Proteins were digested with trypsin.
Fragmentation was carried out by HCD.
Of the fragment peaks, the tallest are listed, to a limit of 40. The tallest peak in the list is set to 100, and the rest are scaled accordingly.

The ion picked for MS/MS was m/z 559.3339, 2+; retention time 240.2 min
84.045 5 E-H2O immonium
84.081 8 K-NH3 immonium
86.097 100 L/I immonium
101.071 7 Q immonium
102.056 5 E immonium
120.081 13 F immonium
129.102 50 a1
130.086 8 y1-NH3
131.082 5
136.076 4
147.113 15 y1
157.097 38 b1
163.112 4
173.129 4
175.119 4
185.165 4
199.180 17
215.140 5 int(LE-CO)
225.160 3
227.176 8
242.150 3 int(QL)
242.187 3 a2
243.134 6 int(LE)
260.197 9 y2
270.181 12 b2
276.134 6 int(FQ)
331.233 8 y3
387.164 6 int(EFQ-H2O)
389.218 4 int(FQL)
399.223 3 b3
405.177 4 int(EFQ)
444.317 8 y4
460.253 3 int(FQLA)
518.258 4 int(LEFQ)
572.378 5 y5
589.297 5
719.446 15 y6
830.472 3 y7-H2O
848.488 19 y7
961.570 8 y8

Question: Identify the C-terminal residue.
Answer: That is lysine (K).

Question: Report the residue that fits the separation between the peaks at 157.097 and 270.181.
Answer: With a residue mass of 113.084, leucine or isoleucine (L/I) matches the gap of 113.084.

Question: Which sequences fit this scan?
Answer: [Carbamyl]-LLEFQLALK - confident, 99%

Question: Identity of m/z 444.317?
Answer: m/z 444.317 is due to y4, that is, the last 4 residues (LALK), charge 1+.

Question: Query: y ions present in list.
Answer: y1, y2, y3, y4, y5, y6, y7 and y8.